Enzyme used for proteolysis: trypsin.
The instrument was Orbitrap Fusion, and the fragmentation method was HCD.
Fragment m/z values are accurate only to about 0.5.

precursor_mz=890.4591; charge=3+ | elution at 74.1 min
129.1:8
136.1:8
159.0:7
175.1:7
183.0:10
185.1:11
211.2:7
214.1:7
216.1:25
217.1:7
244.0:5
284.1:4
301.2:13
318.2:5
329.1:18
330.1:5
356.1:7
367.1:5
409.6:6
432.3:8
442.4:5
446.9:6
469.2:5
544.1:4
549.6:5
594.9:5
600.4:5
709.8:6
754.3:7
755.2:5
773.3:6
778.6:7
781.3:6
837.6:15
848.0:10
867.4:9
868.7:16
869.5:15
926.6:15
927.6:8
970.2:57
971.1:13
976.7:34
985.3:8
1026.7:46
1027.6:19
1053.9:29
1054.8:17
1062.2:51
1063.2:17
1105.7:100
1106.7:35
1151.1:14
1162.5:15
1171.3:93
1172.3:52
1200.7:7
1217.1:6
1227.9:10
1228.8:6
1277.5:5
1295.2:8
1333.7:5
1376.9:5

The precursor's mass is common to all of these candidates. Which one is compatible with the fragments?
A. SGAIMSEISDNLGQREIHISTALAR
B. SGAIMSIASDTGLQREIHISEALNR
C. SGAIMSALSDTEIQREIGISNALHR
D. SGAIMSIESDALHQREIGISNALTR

The answer is C.

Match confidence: 0.99
Peak annotations: 175.1 y1; 216.1 b3; 301.2 a4; 329.1 b4; 600.4 b7-H2O; 754.3 y13++; 867.4 y8; 868.7 y15++; 926.6 y16++; 970.2 y17++; 1026.7 y18++; 1062.2 y19++; 1105.7 y20++; 1162.5 y21-NH3++ or y21-H2O++; 1171.3 y21++; 1227.9 y22++